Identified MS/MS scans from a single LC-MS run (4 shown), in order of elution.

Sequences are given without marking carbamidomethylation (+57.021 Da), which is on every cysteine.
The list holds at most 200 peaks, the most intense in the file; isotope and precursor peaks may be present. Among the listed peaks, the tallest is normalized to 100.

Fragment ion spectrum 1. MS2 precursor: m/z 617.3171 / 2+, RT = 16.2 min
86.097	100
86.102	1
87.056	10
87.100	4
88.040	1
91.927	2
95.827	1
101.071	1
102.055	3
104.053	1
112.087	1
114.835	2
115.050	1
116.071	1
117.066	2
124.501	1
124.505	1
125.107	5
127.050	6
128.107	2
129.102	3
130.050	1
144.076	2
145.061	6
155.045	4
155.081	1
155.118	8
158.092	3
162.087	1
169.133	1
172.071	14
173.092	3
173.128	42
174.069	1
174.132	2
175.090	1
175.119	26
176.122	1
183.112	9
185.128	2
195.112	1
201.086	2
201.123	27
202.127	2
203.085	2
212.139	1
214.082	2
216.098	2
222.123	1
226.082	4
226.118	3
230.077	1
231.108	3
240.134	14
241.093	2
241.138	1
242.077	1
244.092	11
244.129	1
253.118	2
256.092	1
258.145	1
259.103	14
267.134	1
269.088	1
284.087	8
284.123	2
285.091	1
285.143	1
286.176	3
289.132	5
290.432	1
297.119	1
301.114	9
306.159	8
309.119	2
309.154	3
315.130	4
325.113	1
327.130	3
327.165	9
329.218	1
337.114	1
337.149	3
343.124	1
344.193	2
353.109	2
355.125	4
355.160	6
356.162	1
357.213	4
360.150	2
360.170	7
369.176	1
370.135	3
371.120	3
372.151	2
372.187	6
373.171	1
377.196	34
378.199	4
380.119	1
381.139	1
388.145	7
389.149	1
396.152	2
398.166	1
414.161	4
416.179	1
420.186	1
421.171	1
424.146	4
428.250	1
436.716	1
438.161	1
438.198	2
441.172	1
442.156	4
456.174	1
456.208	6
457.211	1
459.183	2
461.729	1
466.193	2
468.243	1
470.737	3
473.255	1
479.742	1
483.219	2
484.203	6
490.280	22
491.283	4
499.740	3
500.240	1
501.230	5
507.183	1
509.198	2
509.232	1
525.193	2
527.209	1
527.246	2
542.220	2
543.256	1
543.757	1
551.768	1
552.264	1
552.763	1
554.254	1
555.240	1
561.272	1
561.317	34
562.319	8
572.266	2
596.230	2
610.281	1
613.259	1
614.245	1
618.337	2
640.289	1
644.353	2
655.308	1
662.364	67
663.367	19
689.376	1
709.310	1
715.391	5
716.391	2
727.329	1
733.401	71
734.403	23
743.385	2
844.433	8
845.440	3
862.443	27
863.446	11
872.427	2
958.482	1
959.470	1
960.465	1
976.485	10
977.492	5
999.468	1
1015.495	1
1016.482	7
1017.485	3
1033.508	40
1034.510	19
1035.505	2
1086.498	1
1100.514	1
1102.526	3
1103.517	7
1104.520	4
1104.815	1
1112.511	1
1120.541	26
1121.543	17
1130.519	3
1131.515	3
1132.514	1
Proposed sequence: LSGNEATAIAMR
ID confidence: 99%
Formula: C50H88N16O18S; Mass error: +1.1 ppm; Bonds covered: 11 of 11
Assignments:
L/I immonium: 86.10
N immonium: 87.06
L/I immonium isotope: 87.10
E immonium: 102.06
M immonium: 104.05
R-NH3 immonium: 112.09
internal-SG-CO: 117.07
internal-SG-H2O: 127.05
internal-GN-CO: 144.08
internal-SG: 145.06
internal-AT-H2O: 155.08
y1-NH3: 158.09
internal-GN: 172.07
internal-AT: 173.09
a2: 173.13
a2 isotope: 174.13
internal-AM-CO: 175.09
y1: 175.12
y1 isotope: 176.12
b2-H2O: 183.11
internal-AI: 185.13
internal-EA: 201.09
b2: 201.12
b2 isotope: 202.13
internal-AM: 203.09
internal-NE-CO: 216.10
internal-NE-H2O: 226.08
internal-ATA-H2O: 226.12
b3-H2O: 240.13
internal-SGN-H2O: 241.09
b3-H2O isotope: 241.14
internal-NE: 244.09
internal-ATA: 244.13
b3: 258.15
internal-SGN: 259.10
internal-TAI: 286.18
y2-NH3: 289.13
internal-NEA-H2O: 297.12
internal-GNE: 301.11
y2: 306.16
internal-NEA: 315.13
a4: 344.19
b4-NH3: 355.16
b4-NH3 isotope: 356.16
internal-ATAI: 357.21
y3-NH3: 360.17
internal-GNEA: 372.15
b4: 372.19
internal-EATA: 373.17
y3: 377.20
y3 isotope: 378.20
internal-SGNE: 388.15
internal-SGNE isotope: 389.15
internal-NEAT: 416.18
y4-NH3: 473.26
y9-H2O++: 479.74
b5-H2O: 483.22
b5-NH3: 484.20
y4: 490.28
y4 isotope: 491.28
b5: 501.23
y11-H2O++: 551.77
y11-H2O++ isotope: 552.26
y11-H2O++ 2nd isotope: 552.76
b6-H2O: 554.25
b6-NH3: 555.24
y5: 561.32
y5 isotope: 562.32
b6: 572.27
y6-H2O: 644.35
b7-H2O: 655.31
y6: 662.36
y6 isotope: 663.37
y7-H2O: 715.39
y7-H2O isotope: 716.39
b8-NH3: 727.33
y7: 733.40
y7 isotope: 734.40
y8-H2O: 844.43
y8-H2O isotope: 845.44
y8: 862.44
y8 isotope: 863.45
y9-H2O: 958.48
y9: 976.49
y9 isotope: 977.49
y10-H2O: 1015.50
y10-NH3: 1016.48
y10-NH3 isotope: 1017.49
y10: 1033.51
y10 isotope: 1034.51
y10 2nd isotope: 1035.51
y11-H2O: 1102.53
y11-NH3: 1103.52
y11-NH3 isotope: 1104.52
y11: 1120.54
y11 isotope: 1121.54

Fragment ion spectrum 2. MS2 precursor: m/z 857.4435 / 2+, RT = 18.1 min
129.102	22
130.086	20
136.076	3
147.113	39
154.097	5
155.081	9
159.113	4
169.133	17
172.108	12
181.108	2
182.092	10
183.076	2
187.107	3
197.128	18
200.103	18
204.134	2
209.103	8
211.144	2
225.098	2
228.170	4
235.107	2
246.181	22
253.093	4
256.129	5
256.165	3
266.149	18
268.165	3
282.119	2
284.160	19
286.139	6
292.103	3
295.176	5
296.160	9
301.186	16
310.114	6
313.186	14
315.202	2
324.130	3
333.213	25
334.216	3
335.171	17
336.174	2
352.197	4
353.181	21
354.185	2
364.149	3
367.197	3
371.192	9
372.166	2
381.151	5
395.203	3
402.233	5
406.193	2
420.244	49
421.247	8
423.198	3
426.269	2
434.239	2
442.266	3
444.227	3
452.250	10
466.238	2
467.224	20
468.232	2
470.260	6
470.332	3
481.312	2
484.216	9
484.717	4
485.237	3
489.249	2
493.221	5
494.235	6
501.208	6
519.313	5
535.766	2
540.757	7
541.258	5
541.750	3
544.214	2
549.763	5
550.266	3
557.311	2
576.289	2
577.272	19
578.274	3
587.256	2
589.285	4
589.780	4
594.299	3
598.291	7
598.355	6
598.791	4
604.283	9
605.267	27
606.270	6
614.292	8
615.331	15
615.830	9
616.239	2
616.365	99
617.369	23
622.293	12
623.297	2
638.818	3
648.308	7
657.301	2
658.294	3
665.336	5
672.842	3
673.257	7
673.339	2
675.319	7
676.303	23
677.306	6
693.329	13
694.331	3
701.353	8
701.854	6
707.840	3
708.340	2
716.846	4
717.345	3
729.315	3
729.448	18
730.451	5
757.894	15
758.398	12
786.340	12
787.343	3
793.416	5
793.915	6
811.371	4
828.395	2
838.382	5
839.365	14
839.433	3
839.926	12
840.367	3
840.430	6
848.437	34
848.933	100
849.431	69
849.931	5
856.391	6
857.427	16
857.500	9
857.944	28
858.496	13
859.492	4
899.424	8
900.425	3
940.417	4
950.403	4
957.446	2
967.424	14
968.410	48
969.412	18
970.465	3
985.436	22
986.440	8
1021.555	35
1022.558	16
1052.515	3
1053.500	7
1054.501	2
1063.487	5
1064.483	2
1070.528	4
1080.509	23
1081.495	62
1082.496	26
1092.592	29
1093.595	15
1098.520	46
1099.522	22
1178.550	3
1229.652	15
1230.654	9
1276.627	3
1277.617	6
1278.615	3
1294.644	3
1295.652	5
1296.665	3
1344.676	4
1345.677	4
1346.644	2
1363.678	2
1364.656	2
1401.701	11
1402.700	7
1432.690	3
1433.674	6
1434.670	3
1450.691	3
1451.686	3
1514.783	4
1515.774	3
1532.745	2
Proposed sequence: QALGDHAYEIPVSSVK
ID confidence: 99%
Formula: C76H120N20O25; Mass error: -0.5 ppm; Bonds covered: 14 of 15
Assignments:
y1-H2O: 129.10
y1-NH3: 130.09
Y immonium: 136.08
y1: 147.11
internal-VS-CO: 159.11
internal-PV-CO: 169.13
a2: 172.11
internal-HA-CO: 181.11
b2-H2O: 182.09
b2-NH3: 183.08
internal-VS: 187.11
internal-PV: 197.13
b2: 200.10
internal-HA: 209.10
internal-IP: 211.14
internal-DH-CO: 225.10
y2-H2O: 228.17
internal-AY: 235.11
y2: 246.18
internal-DH: 253.09
internal-PVS-H2O: 266.15
internal-PVS: 284.16
internal-LGD: 286.14
b3-H2O: 295.18
b3-NH3: 296.16
internal-GDH: 310.11
b3: 313.19
y3-H2O: 315.20
internal-DHA: 324.13
y3: 333.21
y3 isotope: 334.22
b4-H2O: 352.20
b4-NH3: 353.18
b4-NH3 isotope: 354.19
internal-AYE: 364.15
internal-PVSS: 371.19
internal-HAY: 372.17
internal-GDHA: 381.15
y4-H2O: 402.23
internal-YEI: 406.19
y4: 420.24
y4 isotope: 421.25
internal-LGDH: 423.20
b5-H2O: 467.22
internal-PVSSV: 470.26
b9-H2O++: 484.22
b9-H2O++ isotope: 484.72
b5: 485.24
b9++: 493.22
internal-HAYE: 501.21
y5: 519.31
b10-H2O++: 540.76
b10-H2O++ isotope: 541.26
b10++: 549.76
b10++ isotope: 550.27
b11-H2O++: 589.29
b11-NH3++: 589.78
a6: 594.30
b11++: 598.29
y6-H2O: 598.36
b11++ isotope: 598.79
b6-H2O: 604.28
b6-NH3: 605.27
b6-NH3 isotope: 606.27
y11++: 615.33
y11++ isotope: 615.83
y6: 616.37
y6 isotope: 617.37
b6: 622.29
b6 isotope: 623.30
b12-H2O++: 638.82
a7: 665.34
y12++: 672.84
y12++ isotope: 673.34
b7-H2O: 675.32
b7-NH3: 676.30
b7-NH3 isotope: 677.31
b7: 693.33
b7 isotope: 694.33
y13++: 701.35
y13++ isotope: 701.85
y7: 729.45
y7 isotope: 730.45
y14++: 757.89
y14++ isotope: 758.40
y15++: 793.42
y15++ isotope: 793.92
b8-H2O: 838.38
b8-NH3: 839.37
b8-NH3 isotope: 840.37
precursor-H2O++: 848.44
precursor-NH3++: 848.93
precursor-NH3++ isotope: 849.43
precursor-NH3++ 2nd isotope: 849.93
a9: 957.45
b9-H2O: 967.42
b9-NH3: 968.41
b9-NH3 isotope: 969.41
b9: 985.44
b9 isotope: 986.44
y9: 1021.56
y9 isotope: 1022.56
a10: 1070.53
b10-H2O: 1080.51
b10-NH3: 1081.50
b10-NH3 isotope: 1082.50
y10: 1092.59
y10 isotope: 1093.60
b10: 1098.52
b10 isotope: 1099.52
b11-NH3: 1178.55
y11: 1229.65
y11 isotope: 1230.65
b12-H2O: 1276.63
b12-NH3: 1277.62
b12-NH3 isotope: 1278.62
b12: 1294.64
b12 isotope: 1295.65
b12 2nd isotope: 1296.67
y12: 1344.68
y12 isotope: 1345.68
b13-NH3: 1364.66
y13: 1401.70
y13 isotope: 1402.70
b14-H2O: 1450.69
b14-NH3: 1451.69
y14: 1514.78
y14 isotope: 1515.77

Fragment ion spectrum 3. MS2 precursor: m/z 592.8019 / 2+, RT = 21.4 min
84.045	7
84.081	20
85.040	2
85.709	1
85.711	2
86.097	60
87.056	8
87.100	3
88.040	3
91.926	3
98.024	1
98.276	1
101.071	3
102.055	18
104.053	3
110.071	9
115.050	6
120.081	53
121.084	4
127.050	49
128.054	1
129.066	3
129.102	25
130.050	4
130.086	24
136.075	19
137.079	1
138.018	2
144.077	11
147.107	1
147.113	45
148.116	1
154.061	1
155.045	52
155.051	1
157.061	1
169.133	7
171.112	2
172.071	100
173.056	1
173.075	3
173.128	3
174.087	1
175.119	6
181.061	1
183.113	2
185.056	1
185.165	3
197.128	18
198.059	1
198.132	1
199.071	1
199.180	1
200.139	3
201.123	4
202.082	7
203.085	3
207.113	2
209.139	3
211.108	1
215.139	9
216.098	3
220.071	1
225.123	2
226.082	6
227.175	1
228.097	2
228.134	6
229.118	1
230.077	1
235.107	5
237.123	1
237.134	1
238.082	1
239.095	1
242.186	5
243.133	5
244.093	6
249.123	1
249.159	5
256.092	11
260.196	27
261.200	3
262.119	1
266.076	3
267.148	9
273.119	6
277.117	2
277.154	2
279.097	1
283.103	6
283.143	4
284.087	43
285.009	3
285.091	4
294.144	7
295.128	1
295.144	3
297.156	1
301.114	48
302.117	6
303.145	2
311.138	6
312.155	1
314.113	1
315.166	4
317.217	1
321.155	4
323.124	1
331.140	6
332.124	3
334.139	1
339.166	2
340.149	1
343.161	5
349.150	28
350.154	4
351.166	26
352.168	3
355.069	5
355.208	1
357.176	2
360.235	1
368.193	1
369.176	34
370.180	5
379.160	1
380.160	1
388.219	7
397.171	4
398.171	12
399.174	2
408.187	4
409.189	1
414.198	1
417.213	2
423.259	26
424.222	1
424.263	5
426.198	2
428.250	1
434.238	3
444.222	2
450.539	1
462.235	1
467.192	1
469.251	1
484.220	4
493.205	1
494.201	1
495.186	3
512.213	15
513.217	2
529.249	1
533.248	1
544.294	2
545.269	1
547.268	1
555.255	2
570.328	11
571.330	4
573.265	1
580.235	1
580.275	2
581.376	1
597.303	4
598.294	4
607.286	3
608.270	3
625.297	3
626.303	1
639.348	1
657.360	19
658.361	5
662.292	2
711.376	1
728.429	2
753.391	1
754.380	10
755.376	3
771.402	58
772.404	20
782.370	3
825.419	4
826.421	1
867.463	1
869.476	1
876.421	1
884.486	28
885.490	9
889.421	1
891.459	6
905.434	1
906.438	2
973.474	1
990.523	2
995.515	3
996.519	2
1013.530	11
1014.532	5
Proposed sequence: GNEINSFYLK
ID confidence: 99%
Formula: C54H81N13O17; Mass error: +1.6 ppm; Bonds covered: 8 of 9
Assignments:
E-H2O immonium: 84.05
K-NH3 immonium: 84.08
L/I immonium: 86.10
N immonium: 87.06
L/I immonium isotope: 87.10
E immonium: 102.06
F immonium: 120.08
F immonium isotope: 121.08
y1-H2O: 129.10
y1-NH3: 130.09
Y immonium: 136.08
Y immonium isotope: 137.08
a2: 144.08
y1: 147.11
y1 isotope: 148.12
b2-H2O: 154.06
b2-NH3: 155.05
b2: 172.07
b2 isotope: 173.08
internal-NS-CO: 174.09
internal-IN-CO: 200.14
internal-NS: 202.08
internal-SF-CO: 207.11
internal-EI-CO: 215.14
internal-NE-CO: 216.10
internal-EI-H2O: 225.12
internal-NE-H2O: 226.08
internal-IN: 228.13
internal-SF: 235.11
y2-H2O: 242.19
internal-EI: 243.13
internal-NE: 244.09
internal-YL-CO: 249.16
y2: 260.20
y2 isotope: 261.20
a3: 273.12
internal-YL: 277.15
b3-H2O: 283.10
internal-FY-CO: 283.14
b3-NH3: 284.09
b3-NH3 isotope: 285.09
internal-INS-H2O: 297.16
b3: 301.11
b3 isotope: 302.12
internal-FY: 311.14
internal-INS: 315.17
internal-NSF-H2O: 331.14
internal-NEI-H2O: 339.17
internal-NSF: 349.15
internal-NSF isotope: 350.15
internal-NEI: 357.18
internal-SFY-H2O: 380.16
b4-NH3: 397.17
internal-SFY: 398.17
internal-SFY isotope: 399.17
b4: 414.20
y3: 423.26
internal-FYL: 424.22
y3 isotope: 424.26
y7-NH3++: 434.24
internal-INSF: 462.24
internal-NSFY: 512.21
internal-NSFY isotope: 513.22
y4: 570.33
y4 isotope: 571.33
y5-H2O: 639.35
y5: 657.36
y5 isotope: 658.36
y6-H2O: 753.39
y6-NH3: 754.38
y6: 771.40
y6 isotope: 772.40
y7-NH3: 867.46
y7: 884.49
y7 isotope: 885.49
y8-H2O: 995.52
y8-H2O isotope: 996.52
y8: 1013.53
y8 isotope: 1014.53

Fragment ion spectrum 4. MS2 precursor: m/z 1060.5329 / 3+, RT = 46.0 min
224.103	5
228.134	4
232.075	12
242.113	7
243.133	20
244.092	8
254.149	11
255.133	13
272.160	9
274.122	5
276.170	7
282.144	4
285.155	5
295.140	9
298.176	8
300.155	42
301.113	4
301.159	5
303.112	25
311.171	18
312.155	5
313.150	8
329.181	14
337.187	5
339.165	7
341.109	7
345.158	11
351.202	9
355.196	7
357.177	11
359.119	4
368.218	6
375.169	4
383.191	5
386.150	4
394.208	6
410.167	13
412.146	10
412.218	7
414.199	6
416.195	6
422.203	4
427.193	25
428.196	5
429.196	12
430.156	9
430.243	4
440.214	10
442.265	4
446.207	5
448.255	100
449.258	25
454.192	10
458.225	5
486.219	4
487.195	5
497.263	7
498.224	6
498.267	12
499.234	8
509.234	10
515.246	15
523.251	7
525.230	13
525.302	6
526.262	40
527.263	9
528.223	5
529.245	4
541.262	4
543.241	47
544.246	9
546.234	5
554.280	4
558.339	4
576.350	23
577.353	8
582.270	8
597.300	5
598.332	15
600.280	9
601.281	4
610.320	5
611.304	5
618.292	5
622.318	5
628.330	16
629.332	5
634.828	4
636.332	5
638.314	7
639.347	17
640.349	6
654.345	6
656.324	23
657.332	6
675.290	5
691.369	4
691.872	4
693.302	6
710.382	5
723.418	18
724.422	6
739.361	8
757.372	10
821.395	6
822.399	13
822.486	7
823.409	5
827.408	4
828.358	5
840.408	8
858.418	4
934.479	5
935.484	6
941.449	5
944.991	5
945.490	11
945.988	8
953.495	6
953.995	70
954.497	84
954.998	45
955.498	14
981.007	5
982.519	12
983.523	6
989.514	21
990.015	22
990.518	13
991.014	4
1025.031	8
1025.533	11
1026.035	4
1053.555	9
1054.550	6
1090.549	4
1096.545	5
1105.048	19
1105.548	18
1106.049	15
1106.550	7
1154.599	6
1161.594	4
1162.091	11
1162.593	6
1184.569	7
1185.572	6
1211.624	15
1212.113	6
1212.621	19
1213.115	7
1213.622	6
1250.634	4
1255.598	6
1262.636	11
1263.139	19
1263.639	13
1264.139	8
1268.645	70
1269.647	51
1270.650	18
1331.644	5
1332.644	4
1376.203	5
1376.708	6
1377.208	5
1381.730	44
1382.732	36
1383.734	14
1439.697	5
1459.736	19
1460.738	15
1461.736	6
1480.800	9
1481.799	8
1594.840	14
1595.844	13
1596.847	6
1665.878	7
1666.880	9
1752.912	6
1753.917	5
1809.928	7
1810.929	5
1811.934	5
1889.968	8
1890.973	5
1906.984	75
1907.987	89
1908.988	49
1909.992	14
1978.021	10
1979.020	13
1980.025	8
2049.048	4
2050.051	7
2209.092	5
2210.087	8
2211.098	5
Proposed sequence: DALEGGITTICAAPGSANVIGGTACVFKPFGK
ID confidence: 99%
Formula: C139H223N37O44S2; Mass error: -0.7 ppm; Bonds covered: 27 of 31
Assignments:
internal-PGS-H2O: 224.10
internal-GGI: 228.13
internal-CA: 232.08
internal-PGS: 242.11
internal-LE: 243.13
internal-EGG: 244.09
a3: 272.16
internal-IC: 274.12
internal-FK: 276.17
b3-H2O: 282.14
internal-ANV: 285.16
b3: 300.16
b3 isotope: 301.16
internal-CAA: 303.11
internal-APGS: 313.15
internal-GGIT: 329.18
internal-ICA: 345.16
y3: 351.20
internal-LEGG: 357.18
internal-TIC: 375.17
internal-ICAA: 416.20
internal-PGSAN: 427.19
internal-PGSAN isotope: 428.20
b4: 429.20
y4-H2O: 430.24
internal-TICA: 446.21
y4: 448.26
y4 isotope: 449.26
a5: 458.23
b5: 486.22
a6: 515.25
b6-H2O: 525.23
internal-PGSANV: 526.26
internal-PGSANV isotope: 527.26
b6: 543.24
b6 isotope: 544.25
y5: 576.35
y5 isotope: 577.35
a7: 628.33
a7 isotope: 629.33
y12++: 634.83
b7-H2O: 638.31
b7: 656.32
b7 isotope: 657.33
y13++: 691.37
y13++ isotope: 691.87
y6: 723.42
y6 isotope: 724.42
b8-H2O: 739.36
b8: 757.37
y7: 822.49
b9-H2O: 840.41
b9: 858.42
y19-H2O++: 944.99
y19-NH3++: 945.49
y19-NH3++ isotope: 945.99
b10-H2O: 953.50
y19++: 954.00
y19++ isotope: 954.50
y19++ 2nd isotope: 955.00
y19++ 3rd isotope: 955.50
y20-NH3++: 981.01
y8: 982.52
y8 isotope: 983.52
y20++: 989.51
y20++ isotope: 990.02
y20++ 2nd isotope: 990.52
y20++ 3rd isotope: 991.01
y21++: 1025.03
y21++ isotope: 1025.53
y21++ 2nd isotope: 1026.04
y9: 1053.56
y9 isotope: 1054.55
y22++: 1105.05
y22++ isotope: 1105.55
y22++ 2nd isotope: 1106.05
y22++ 3rd isotope: 1106.55
y10: 1154.60
y23++: 1161.59
y23++ isotope: 1162.09
y23++ 2nd isotope: 1162.59
b12-H2O: 1184.57
b12-H2O isotope: 1185.57
y11: 1211.62
y11 isotope: 1212.62
y11 2nd isotope: 1213.62
y12-H2O: 1250.63
b13-H2O: 1255.60
y25++: 1262.64
y25++ isotope: 1263.14
y25++ 2nd isotope: 1263.64
y25++ 3rd isotope: 1264.14
y12: 1268.65
y12 isotope: 1269.65
y12 2nd isotope: 1270.65
y28++: 1376.20
y28++ isotope: 1376.71
y28++ 2nd isotope: 1377.21
y13: 1381.73
y13 isotope: 1382.73
y13 2nd isotope: 1383.73
y14: 1480.80
y14 isotope: 1481.80
y15: 1594.84
y15 isotope: 1595.84
y15 2nd isotope: 1596.85
y16: 1665.88
y16 isotope: 1666.88
y17: 1752.91
y17 isotope: 1753.92
y18: 1809.93
y18 isotope: 1810.93
y18 2nd isotope: 1811.93
y19-NH3: 1889.97
y19-NH3 isotope: 1890.97
y19: 1906.98
y19 isotope: 1907.99
y19 2nd isotope: 1908.99
y19 3rd isotope: 1909.99
y20: 1978.02
y20 isotope: 1979.02
y20 2nd isotope: 1980.03
y21: 2049.05
y21 isotope: 2050.05
y22: 2209.09
y22 isotope: 2210.09
y22 2nd isotope: 2211.10

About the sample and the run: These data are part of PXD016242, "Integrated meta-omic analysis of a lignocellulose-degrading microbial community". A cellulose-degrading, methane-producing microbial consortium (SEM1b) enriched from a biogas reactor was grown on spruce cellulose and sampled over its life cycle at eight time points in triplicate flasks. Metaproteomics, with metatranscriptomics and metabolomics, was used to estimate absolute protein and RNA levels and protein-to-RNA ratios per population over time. Cells separated from substrate by centrifugation, bead-beating lysis, SDS-PAGE with each lane cut into 16 slices, in-gel trypsin digestion, C18 desalting; nanoLC-MS/MS on Q Exactive, 90 min gradient, data-dependent top-10, label-free quantification. Conditions of this sample: organism: SEM1b microbial consortium (Ruminiclostridium thermocellum, Coprothermobacter proteolyticus, Methanothermobacter thermautotrophicus and others); material: cells from culture; medium: spruce cellulose medium; time: 13 h. Protein digestion was performed with trypsin. Instrument used: Q Exactive. Fragmentation used: HCD.